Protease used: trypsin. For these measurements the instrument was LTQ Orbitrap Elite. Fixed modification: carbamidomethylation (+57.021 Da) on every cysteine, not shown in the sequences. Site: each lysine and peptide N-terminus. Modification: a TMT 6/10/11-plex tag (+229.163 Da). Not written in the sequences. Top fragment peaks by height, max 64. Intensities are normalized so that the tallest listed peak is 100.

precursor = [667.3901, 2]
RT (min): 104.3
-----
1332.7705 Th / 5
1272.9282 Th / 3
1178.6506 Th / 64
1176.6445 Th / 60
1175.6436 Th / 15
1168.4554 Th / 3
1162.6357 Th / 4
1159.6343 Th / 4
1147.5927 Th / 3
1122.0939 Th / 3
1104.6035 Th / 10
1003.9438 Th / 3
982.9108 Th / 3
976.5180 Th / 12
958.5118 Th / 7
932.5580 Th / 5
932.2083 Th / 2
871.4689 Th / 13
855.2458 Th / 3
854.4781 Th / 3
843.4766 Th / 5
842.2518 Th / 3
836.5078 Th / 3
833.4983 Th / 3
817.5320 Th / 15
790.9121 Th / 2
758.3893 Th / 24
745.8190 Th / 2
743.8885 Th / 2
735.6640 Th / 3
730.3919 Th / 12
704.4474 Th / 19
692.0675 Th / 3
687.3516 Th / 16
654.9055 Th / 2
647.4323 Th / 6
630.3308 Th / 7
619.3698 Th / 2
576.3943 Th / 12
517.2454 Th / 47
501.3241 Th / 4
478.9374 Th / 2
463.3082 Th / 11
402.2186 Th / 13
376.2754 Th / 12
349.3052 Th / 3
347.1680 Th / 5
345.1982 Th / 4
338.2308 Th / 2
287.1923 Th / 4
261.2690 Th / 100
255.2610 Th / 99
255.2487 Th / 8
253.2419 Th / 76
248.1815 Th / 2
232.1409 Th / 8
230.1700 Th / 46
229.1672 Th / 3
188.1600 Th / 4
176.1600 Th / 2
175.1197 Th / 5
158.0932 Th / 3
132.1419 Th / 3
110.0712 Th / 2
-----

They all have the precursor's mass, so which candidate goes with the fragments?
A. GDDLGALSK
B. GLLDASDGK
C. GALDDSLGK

Best fit: A
Matched fragment ions of the b and y series: 15 for A, 3 for B and 3 for C.

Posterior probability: 0.99
Peak assignments: 376.2754 (y1) | 463.3082 (y2) | 576.3943 (y3) | 647.4323 (y4) | 704.4474 (y5) | 817.5320 (y6) | 932.5580 (y7) | 287.1923 (b1) | 402.2186 (b2) | 517.2454 (b3) | 630.3308 (b4) | 687.3516 (b5) | 758.3893 (b6) | 871.4689 (b7) | 958.5118 (b8) | 730.3919 (a6) | 843.4766 (a7) | 230.1700 (whole tag)